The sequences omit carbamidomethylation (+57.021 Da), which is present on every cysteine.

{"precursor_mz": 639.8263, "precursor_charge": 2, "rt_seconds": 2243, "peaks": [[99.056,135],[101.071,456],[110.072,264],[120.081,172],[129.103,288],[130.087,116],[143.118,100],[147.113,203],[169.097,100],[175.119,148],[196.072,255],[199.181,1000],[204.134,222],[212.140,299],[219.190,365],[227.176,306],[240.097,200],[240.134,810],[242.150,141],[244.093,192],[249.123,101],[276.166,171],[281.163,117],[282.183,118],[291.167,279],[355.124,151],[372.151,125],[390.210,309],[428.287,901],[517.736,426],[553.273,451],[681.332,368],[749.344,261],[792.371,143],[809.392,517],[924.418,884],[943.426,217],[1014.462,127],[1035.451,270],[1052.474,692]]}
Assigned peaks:
* 175.119 = y1+ +R
* 276.166 = y2+ +T
* 390.210 = y3+ +N
* 553.273 = y4+ +Y
* 681.332 = y5+ +Q
* 809.392 = y6+ +Q
* 924.418 = y7+ +D
* 1052.474 = y8+ +Q
* 227.176 = b2+ +LL
* 792.371 = y6-NH3+
* 1035.451 = y8-NH3+
* 517.736 = y8-H2O++
* 199.181 = a2+
* 242.150 = internal LQ
* 244.093 = internal QD
* 372.151 = internal QDQ
* 101.071 = Imm-Q
Best candidate: LLQDQQYNTR
Match confidence: 99%
Mods: none; Chemical formula: C54H87N17O19; Theoretical neutral mass: 1277.6364 Da; Error: +1.3 ppm; Bond coverage: 8 of 9; Neutral mass: 1277.638 Da

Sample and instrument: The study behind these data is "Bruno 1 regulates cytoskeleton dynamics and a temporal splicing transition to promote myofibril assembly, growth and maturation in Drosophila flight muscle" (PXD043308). Sample origin: Drosophila melanogaster. Protease for the digest: trypsin. MS/MS on Q Exactive HF, fragmentation by HCD.